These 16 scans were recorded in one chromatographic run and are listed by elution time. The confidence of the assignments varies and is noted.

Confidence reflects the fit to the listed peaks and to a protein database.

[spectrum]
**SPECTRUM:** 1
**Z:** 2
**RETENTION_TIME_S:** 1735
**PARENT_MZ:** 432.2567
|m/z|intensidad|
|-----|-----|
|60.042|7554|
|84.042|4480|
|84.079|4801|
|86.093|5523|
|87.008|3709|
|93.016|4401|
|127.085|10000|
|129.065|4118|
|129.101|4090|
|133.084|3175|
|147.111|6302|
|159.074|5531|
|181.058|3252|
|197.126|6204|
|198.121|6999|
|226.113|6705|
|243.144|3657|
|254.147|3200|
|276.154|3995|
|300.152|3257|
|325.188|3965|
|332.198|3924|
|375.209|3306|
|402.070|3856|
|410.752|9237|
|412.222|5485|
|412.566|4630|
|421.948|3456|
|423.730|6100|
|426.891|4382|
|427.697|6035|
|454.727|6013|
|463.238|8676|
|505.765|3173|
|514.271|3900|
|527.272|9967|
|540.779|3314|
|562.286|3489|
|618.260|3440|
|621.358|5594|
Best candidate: AK[Carbamyl]FVVEK
ID confidence: 30%
Next best: other, probability 70%
What each peak is:
129.101	y1-18
147.111	y1
243.144	b2
276.154	y2
621.358	y5

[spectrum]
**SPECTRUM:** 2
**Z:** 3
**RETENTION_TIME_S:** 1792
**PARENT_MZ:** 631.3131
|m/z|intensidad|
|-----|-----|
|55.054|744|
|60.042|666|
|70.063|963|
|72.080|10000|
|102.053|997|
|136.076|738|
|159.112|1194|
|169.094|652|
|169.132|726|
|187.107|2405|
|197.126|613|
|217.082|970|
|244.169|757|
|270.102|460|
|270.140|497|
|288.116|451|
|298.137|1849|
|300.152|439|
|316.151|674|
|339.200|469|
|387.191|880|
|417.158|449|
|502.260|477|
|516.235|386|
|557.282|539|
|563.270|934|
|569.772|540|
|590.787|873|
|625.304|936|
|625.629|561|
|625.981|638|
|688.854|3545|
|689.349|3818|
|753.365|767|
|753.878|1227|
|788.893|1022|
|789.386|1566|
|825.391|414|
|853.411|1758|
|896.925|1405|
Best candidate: VSEAQ[Deamidated]PVAAYHHVEEPK
ID confidence: 98%
Next best: none
What each peak is:
70.063	immonium P
72.080	immonium V
136.076	immonium Y
159.112	a2
169.094	b2-18
187.107	b2
217.082	internal SE
244.169	y2
298.137	b3-18
316.151	b3
387.191	b4
502.260	y4
516.235	b5
590.787	y10^2+
625.304	precursor-18^3+
625.629	precursor-17^3+
688.854	y12^2+
753.365	y13^2+
788.893	y14^2+
853.411	y15^2+
896.925	y16^2+

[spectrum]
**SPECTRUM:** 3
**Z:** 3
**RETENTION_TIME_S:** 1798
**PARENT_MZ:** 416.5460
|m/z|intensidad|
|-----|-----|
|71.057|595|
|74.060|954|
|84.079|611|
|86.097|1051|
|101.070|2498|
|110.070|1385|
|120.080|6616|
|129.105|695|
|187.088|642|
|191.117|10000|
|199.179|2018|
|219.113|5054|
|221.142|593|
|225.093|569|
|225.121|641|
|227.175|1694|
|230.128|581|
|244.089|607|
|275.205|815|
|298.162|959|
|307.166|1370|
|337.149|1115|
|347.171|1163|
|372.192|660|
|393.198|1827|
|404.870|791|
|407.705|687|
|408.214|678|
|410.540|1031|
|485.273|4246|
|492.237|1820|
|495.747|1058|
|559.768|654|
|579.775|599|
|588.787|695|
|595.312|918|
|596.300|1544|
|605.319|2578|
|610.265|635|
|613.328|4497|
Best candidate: AWHSAGTFDKK
ID confidence: 40%
Next best: other, probability 60%
What each peak is:
74.060	y1^2+
84.079	immonium K-17
110.070	immonium H
120.080	immonium F
230.128	a2
275.205	y2
410.540	precursor-18^3+
492.237	internal TFDK
495.747	y9^2+
579.775	y10-18^2+
588.787	y10^2+
610.265	b6

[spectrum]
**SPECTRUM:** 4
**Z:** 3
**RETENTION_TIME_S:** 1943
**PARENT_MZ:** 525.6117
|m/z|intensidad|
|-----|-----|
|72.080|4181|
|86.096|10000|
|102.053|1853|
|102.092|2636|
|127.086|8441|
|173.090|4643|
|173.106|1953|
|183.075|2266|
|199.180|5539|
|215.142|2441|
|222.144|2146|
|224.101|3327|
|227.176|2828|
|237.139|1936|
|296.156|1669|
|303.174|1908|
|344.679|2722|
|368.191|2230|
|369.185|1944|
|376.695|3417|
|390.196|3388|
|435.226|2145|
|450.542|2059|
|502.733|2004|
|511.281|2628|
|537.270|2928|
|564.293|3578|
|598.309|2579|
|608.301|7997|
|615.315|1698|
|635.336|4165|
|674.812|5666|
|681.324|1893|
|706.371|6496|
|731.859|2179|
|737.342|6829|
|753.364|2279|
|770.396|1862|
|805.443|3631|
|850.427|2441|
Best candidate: HVFGASK[Carbamyl]VAATASTGK
ID confidence: 40%
Next best: other, probability 60%
What each peak is:
72.080	immonium V
237.139	b2
376.695	b7-18^2+
564.293	y6
635.336	y7
706.371	y8
753.364	b7-17
770.396	b7
805.443	y9

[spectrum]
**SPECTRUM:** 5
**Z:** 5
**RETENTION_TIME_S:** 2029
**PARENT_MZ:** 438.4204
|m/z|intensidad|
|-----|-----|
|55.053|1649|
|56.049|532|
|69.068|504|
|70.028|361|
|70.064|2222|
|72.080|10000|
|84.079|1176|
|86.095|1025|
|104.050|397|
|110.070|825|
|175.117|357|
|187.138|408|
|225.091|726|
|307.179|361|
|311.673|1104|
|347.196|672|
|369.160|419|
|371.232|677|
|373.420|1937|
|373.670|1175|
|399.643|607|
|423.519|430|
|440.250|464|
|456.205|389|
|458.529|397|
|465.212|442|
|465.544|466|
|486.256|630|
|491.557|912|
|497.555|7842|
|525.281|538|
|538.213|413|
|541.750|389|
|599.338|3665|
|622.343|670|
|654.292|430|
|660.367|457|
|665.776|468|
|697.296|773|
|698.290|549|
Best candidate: KLEDIVPSSHNC[Carbamidomethyl]DAPHVNR
ID confidence: 75%
Next best: other, probability 25%
What each peak is:
70.064	immonium P
72.080	immonium V
86.095	immonium L/I
110.070	immonium H
175.117	y1
311.673	y5^2+
347.196	y6^2+
371.232	b3
465.212	y12^3+
465.544	y12^3+ 13C
486.256	b4
497.555	y13^3+
525.281	y4
541.750	y9^2+
599.338	b5
622.343	y5
697.296	y12^2+

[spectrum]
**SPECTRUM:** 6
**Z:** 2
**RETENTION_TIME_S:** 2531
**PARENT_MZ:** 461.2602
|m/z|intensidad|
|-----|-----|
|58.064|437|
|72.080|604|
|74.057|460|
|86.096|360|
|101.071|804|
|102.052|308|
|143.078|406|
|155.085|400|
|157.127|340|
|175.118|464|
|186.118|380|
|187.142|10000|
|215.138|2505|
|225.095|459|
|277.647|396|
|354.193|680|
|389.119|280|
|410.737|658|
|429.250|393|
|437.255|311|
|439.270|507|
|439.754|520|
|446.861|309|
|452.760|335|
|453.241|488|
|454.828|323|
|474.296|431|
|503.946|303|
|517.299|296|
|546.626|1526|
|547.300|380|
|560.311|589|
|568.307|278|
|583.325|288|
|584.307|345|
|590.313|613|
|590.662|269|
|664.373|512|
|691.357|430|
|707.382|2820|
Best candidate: TIFDVK[Carbamyl]R
ID confidence: 60%
Next best: TLKEKM[Oxidation]R, probability 15%; other, probability 25%
More than one peptide fits the precursor and some of the fragments.
What each peak is (top candidate):
72.080	immonium V
86.096	immonium L/I
175.118	y1
187.142	a2
215.138	b2
354.193	y5^2+
410.737	y6^2+
560.311	y4
707.382	y5

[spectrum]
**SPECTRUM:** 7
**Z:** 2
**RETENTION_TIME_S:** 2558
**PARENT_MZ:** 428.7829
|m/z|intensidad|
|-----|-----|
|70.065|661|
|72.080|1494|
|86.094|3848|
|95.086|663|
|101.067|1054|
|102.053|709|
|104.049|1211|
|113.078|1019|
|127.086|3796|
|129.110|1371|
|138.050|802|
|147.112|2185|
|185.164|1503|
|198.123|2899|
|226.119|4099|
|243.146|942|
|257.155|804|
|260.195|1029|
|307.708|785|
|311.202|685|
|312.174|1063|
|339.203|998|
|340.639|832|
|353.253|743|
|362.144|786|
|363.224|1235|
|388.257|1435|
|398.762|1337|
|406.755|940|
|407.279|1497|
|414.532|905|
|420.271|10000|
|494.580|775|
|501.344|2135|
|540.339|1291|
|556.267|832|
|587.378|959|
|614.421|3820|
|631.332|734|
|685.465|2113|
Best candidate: K[Carbamyl]ALLQIK
ID confidence: 70%
Next best: [Carbamyl]-KALLQIK, probability 20%
The site of the modification is ambiguous.
What each peak is (top candidate):
86.094	immonium L/I
147.112	y1
226.119	b2-17
243.146	b2
260.195	y2
339.203	b3-17
388.257	y3
420.271	precursor-17^2+
501.344	y4
614.421	y5
685.465	y6

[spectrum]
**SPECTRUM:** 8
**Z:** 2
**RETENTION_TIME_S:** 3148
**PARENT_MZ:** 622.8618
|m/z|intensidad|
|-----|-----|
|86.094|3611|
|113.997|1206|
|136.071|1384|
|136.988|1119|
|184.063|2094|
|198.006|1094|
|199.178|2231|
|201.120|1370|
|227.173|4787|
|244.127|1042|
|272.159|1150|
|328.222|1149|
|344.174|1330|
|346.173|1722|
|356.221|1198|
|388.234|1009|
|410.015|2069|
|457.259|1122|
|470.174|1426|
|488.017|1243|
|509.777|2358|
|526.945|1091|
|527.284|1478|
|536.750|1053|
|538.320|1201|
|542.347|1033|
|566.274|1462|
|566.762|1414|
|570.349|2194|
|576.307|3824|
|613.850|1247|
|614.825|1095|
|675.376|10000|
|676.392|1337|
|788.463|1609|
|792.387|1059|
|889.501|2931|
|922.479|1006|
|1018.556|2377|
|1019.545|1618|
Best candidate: unassigned

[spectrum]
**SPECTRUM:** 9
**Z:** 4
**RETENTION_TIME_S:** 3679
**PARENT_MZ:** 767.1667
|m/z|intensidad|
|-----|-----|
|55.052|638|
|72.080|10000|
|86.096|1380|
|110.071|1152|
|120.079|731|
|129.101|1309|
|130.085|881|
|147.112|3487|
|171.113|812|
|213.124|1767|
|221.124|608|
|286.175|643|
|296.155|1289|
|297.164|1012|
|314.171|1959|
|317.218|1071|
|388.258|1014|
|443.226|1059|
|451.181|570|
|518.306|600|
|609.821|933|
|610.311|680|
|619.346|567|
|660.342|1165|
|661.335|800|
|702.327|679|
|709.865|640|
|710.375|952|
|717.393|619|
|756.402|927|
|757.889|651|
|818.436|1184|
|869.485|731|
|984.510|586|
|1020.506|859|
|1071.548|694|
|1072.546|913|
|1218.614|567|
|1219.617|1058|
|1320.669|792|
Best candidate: unidentified

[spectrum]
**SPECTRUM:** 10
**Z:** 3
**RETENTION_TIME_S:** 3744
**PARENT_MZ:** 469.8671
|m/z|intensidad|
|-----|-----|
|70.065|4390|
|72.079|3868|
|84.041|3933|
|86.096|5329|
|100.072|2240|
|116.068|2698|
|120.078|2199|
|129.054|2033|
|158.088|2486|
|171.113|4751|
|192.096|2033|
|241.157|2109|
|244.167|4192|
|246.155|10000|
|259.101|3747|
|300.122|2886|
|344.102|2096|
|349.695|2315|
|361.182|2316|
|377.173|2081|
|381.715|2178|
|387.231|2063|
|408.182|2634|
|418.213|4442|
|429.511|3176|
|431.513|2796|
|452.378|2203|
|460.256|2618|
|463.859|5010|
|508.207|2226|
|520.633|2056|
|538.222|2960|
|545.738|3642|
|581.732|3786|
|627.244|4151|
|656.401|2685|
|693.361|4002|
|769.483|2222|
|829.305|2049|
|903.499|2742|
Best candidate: DAFSGFGEVVDAR + a calcium ion in place of two protons (+37.947 Da) (site open)
ID confidence: 40%
Next best: other, probability 60%
What each peak is:
72.079	immonium V
120.078	immonium F
246.155	y2
361.182	y3
460.256	y4
463.859	precursor-18^3+

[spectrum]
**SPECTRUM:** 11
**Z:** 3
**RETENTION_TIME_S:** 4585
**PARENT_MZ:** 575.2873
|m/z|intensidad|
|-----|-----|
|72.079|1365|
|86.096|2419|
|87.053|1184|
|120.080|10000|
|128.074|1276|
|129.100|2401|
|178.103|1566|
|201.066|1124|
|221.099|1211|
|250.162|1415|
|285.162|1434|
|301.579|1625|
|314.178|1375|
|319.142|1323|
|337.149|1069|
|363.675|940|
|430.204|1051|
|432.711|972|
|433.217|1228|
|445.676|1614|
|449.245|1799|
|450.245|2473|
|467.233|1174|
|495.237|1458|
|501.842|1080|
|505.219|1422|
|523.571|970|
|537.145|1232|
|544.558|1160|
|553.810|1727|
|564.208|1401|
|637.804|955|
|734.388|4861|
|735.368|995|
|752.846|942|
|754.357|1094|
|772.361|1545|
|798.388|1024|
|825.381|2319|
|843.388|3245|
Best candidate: ALHDTFSAFGNILSCK
ID confidence: 80%
Next best: other, probability 20%
What each peak is:
86.096	immonium L/I
120.080	immonium F
129.100	y1-18
319.142	y3-18
337.149	y3
432.711	y8-17^2+
433.217	y4-17
450.245	y4
637.804	b12^2+
734.388	y7
754.357	b7-18
772.361	b7
825.381	b8-18
843.388	b8

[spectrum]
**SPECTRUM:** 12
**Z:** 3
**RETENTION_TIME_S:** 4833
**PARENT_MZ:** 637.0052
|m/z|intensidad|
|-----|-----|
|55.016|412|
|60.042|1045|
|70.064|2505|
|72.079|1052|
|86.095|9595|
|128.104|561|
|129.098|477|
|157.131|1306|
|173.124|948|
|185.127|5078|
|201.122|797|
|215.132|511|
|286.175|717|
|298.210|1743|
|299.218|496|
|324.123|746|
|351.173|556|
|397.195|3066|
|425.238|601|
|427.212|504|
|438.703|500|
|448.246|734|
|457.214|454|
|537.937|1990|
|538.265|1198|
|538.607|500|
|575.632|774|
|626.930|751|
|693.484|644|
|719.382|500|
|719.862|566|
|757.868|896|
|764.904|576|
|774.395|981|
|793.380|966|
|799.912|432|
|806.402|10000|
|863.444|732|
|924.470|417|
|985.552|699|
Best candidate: ALIPTDLSIAVPEGTYAR with a sodium ion in place of a proton (+21.982 Da) (unlocalised)
ID confidence: 30%
Next best: other, probability 70%
What each peak is:
70.064	immonium P
72.079	immonium V
86.095	immonium L/I
157.131	a2
185.127	b2
201.122	internal LS
298.210	b3
397.195	y7^2+
537.937	y15^3+
575.632	y16^3+
757.868	y14^2+
793.380	y7
806.402	y15^2+

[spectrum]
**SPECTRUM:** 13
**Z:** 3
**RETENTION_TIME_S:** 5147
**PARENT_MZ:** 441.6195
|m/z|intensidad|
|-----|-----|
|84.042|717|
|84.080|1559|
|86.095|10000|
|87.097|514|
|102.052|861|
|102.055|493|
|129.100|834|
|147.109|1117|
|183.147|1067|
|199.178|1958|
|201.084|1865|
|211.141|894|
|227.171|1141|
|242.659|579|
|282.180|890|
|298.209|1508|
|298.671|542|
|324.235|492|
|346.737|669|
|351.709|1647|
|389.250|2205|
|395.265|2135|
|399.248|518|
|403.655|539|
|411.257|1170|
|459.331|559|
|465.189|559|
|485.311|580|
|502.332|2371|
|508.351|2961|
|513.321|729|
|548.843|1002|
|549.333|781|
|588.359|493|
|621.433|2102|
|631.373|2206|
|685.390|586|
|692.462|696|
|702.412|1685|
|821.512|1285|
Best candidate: LIAPILAELAK[Carbamyl]K
ID confidence: 85%
Next best: other, probability 15%
What each peak is:
84.080	immonium K-17
86.095	immonium L/I
102.055	immonium E
129.100	y1-18
199.178	a2
227.171	b2
282.180	internal IAP
298.209	b3
351.709	y6^2+
389.250	y3
395.265	b4
399.248	y7-18^2+
485.311	y4-17
502.332	y4
508.351	b5
513.321	y9^2+
548.843	y10^2+
621.433	b6
631.373	y5
685.390	y6-17
692.462	b7
702.412	y6
821.512	b8

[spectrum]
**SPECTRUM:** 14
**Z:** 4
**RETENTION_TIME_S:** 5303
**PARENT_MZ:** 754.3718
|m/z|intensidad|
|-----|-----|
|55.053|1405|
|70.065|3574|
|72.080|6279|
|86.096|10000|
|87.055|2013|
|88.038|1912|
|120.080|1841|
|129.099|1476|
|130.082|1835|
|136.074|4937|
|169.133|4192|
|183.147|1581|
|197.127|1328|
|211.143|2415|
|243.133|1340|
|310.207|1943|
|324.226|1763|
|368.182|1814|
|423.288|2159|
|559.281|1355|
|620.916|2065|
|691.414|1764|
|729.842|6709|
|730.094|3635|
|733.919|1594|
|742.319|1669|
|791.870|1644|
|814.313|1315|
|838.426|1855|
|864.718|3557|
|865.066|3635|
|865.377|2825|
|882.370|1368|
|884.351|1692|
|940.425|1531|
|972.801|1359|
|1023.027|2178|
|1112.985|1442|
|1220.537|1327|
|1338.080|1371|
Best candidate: VPILPGNVYAINDALSAEGAADDYETGLK with a potassium ion in place of a proton (+37.956 Da); the site is not settled
ID confidence: 40%
Next best: other, probability 60%
What each peak is:
70.065	immonium P
72.080	immonium V
86.096	immonium L/I
87.055	immonium N
88.038	immonium D
136.074	immonium Y
169.133	a2
197.127	b2
324.226	internal PIL
691.414	b7
882.370	y17^2+
940.425	y8
1112.985	y21^2+

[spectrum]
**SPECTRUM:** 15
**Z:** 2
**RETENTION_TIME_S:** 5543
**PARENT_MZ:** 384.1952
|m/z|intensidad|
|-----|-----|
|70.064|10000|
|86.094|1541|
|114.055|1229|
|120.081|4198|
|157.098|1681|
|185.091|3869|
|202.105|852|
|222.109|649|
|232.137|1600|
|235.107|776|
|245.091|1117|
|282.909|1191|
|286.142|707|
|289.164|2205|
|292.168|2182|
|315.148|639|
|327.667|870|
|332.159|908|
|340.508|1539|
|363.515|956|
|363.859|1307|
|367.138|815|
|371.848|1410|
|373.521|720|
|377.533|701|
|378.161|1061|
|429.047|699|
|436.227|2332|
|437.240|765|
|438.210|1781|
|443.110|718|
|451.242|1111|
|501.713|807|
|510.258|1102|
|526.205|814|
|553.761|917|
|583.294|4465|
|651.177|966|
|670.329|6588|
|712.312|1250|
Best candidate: PSFFGGR
ID confidence: 98%
Next best: none
What each peak is:
70.064	immonium P
120.081	immonium F
157.098	a2
185.091	b2
232.137	y2
235.107	internal SF
289.164	y3
332.159	b3
436.227	y4
583.294	y5
670.329	y6

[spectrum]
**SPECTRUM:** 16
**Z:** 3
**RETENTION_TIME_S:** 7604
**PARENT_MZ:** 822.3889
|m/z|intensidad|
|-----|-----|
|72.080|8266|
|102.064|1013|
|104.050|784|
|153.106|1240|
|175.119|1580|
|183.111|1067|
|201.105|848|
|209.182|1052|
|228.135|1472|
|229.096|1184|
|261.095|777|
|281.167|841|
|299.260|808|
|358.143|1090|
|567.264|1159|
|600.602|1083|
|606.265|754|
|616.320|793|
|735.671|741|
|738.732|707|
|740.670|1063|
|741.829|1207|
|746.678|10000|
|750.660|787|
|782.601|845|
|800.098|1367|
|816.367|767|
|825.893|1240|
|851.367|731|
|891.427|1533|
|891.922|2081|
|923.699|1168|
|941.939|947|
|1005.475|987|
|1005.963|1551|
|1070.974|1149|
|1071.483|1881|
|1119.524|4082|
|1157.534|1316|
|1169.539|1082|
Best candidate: AGVPMEVMGLMLGEFVDEYTVR with a sodium ion in place of a proton (+21.982 Da); the site is not settled
ID confidence: 40%
Next best: other, probability 60%
What each peak is:
72.080	immonium V
175.119	y1
228.135	b3
358.143	internal PME
567.264	b6-18
746.678	y19^3+
825.893	y14^2+
891.427	y15^2+
891.922	y15^2+ 13C
1005.475	y17^2+
1070.974	y18^2+
1071.483	y18^2+ 13C
1119.524	y19^2+

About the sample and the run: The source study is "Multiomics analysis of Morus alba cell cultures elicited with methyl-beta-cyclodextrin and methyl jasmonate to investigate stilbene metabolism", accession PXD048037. Sample species: Morus alba. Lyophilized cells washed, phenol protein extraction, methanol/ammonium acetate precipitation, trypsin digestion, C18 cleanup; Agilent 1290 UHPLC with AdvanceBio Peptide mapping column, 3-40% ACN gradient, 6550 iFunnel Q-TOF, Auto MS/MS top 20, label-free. The sample: material: suspension culture cells; extract: total protein, phenol extraction, tryptic digest. The digest was prepared with trypsin. Data were collected with CID fragmentation on 6550 iFunnel Q-TOF LC/MS.